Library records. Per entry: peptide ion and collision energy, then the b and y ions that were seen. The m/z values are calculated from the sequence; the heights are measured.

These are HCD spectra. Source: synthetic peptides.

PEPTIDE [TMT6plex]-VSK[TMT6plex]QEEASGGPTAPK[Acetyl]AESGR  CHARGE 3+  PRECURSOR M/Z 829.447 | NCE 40
175.12 23 y1
232.14 8 y2
319.17 38 y3
329.24 20 b1
387.27 10 b3++
393.71 19 y7++
416.27 12 b2
448.22 8 y4
451.30 14 b4++
515.82 35 b5++
519.25 20 y5
580.34 62 b6++
615.86 33 b7++
659.37 24 b8++
687.89 28 b9++
689.36 10 y6
716.40 53 b10++
764.92 6 b11++
786.41 100 y7
815.45 33 b12++
850.96 16 b13++
857.45 28 y8
958.50 11 y9
1030.63 4 b5
1036.03 6 y18++
1055.55 23 y10
1079.55 9 y19++
1112.57 17 y11
1156.61 9 b19++
1159.67 10 b6
1169.59 27 y12
1230.71 7 b7
1256.62 28 y13
1327.66 23 y14
1374.76 6 b9
1456.70 8 y15

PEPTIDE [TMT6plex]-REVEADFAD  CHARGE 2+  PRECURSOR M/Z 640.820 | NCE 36
134.04 4 y1
205.08 6 y2
372.22 7 b4++
407.73 3 b5++
465.25 100 b6++
515.31 1 b2
538.78 18 b7++
574.30 12 b8++
743.42 3 b4
814.46 2 b5
929.49 15 b6
1076.56 4 b7

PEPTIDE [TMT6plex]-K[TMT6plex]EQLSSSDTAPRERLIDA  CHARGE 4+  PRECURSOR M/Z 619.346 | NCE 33
205.08 4 y2
294.22 3 b1++
358.74 6 b2++
422.77 6 b3++
479.31 5 b4++
485.28 2 y8++
520.80 1 y9++
522.83 4 b5++
566.34 3 b6++
571.32 92 y10++
587.00 2 b12+++
587.35 3 y5
609.86 2 b7++
630.01 3 b13+++
667.37 100 b8++
717.90 3 b9++
753.41 3 b10++
759.38 3 y14++
815.92 2 y15++
879.95 2 y16++

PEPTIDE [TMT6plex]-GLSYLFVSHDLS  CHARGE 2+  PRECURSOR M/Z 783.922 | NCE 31
110.07 20 immonium H
287.19 1 b1
400.28 3 b2
471.22 13 y4
487.31 3 b3
558.25 11 y5
617.35 5 b9++
650.37 11 b4
657.32 3 y6
674.86 100 b10++
731.40 19 b11++
763.46 26 b5
804.39 2 y7
910.52 28 b6
1009.59 21 b7
1096.62 16 b8

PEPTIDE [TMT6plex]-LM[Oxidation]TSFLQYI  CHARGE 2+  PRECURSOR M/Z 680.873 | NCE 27
132.10 8 y1
295.17 76 y2
423.22 4 y3
591.34 3 b3
678.37 16 b4
825.44 79 b5
938.52 42 b6
1066.58 100 b7
1229.64 5 b8

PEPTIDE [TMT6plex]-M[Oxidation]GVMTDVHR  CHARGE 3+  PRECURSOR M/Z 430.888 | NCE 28
156.59 6 y2++
175.12 28 y1
206.13 17 y3++
263.64 9 y4++
312.18 38 y2
314.16 20 y5++
377.21 15 b1
379.68 9 y6++
411.25 56 y3
434.23 62 b2
526.27 64 y4
533.30 100 b3
558.77 1 b8++
627.32 91 y5
664.34 22 b4
758.36 29 y6
765.38 1 b5
880.41 5 b6

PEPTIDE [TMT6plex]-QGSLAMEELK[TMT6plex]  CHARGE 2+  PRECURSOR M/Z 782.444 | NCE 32
358.23 97 b1
376.28 100 y1
415.25 29 b2
489.36 79 y2
502.28 61 b3
615.37 65 b4
618.40 56 y3
686.40 80 b5
747.45 45 y4
817.44 48 b6
878.49 58 y5
946.49 48 b7
949.52 61 y6
1062.61 23 y7
1075.53 68 b8
1149.64 16 y8
1188.61 35 b9
1206.66 81 y9

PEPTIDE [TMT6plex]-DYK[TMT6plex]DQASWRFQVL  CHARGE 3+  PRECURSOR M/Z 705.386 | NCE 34
132.10 6 y1
231.17 7 y2
345.20 29 b1
433.26 6 b3++
490.78 100 b4++
508.26 3 b2
554.81 19 b5++
590.32 19 b6++
633.84 28 b7++
726.88 10 b8++
803.95 2 y11++
848.48 5 y6
878.46 4 b10++
885.48 17 y12++
935.51 7 y7
942.49 4 b11++
1006.55 6 y8
1134.61 21 y9
1249.63 3 y10

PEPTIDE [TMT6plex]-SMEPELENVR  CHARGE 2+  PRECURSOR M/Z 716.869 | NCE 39
175.12 74 y1
274.19 15 y2
317.20 46 b1
388.23 43 y3
448.24 36 b2
517.27 7 y4
577.29 100 b3
630.36 41 y5
674.34 8 b4
759.40 3 y6
803.38 79 b5
856.45 89 y7
916.46 21 b6
985.49 11 y8
1045.51 20 b7
1116.54 15 y9
1159.55 11 b8

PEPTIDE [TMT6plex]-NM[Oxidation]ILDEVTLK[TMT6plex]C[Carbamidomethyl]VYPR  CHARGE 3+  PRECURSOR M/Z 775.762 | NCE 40
175.12 86 y1
272.17 55 y2
344.21 100 b1
435.24 22 y3
491.25 23 b2
526.30 11 y6++
534.30 14 y4
604.33 25 b3
633.37 32 y8++
682.90 30 y9++
694.33 29 y5
717.42 15 b4
747.42 69 y10++
804.93 15 y11++
832.44 79 b5
861.48 21 y12++
896.49 20 b11++
961.49 20 b6
1051.59 22 y6
1164.68 22 y7
1265.72 46 y8
1364.79 13 y9
1608.86 14 y11

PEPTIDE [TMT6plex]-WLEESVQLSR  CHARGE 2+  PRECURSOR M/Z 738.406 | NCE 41
175.12 98 y1
262.15 18 y2
375.24 18 y3
416.25 91 b1
503.29 16 y4
529.33 51 b2
602.36 10 y5
658.38 69 b3
689.39 50 y6
787.42 78 b4
818.44 37 y7
874.45 100 b5
947.48 31 y8
973.52 24 b6
1060.56 45 y9
1101.58 19 b7

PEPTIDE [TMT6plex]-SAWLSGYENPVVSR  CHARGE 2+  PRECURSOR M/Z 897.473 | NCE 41
175.12 58 y1
262.15 17 y2
317.20 82 b1
361.22 10 y3
388.24 100 b2
460.29 3 y4
557.34 38 y5
574.32 75 b3
671.38 33 y6
687.40 38 b4
774.43 22 b5
800.43 6 y7
831.46 41 b6
963.49 5 y8
994.52 18 b7
1020.51 12 y9
1107.54 25 y10
1123.56 19 b8
1220.63 17 y11
1237.61 20 b9
1406.71 9 y12
1477.74 7 y13

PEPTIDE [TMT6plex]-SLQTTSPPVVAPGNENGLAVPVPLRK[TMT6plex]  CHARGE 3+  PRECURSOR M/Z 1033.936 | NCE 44
317.20 60 b1
371.76 1 y4++
376.28 37 y1
430.29 61 b2
469.82 7 y6++
519.36 1 y7++
532.38 4 y2
558.34 100 b3
645.46 1 y3
659.39 54 b4
760.44 50 b5
841.58 3 y5
847.47 71 b6
938.63 50 y6
944.53 3 b7
1037.70 12 y7
1041.58 2 b8
1108.74 15 y8
1140.65 8 b9
1221.82 4 y9
1239.71 3 b10
1278.85 8 y10
1310.75 2 b11
1335.76 2 y24++
1392.89 8 y11
1521.93 3 y12
1693.00 4 y14
1790.05 11 y15
1861.09 3 y16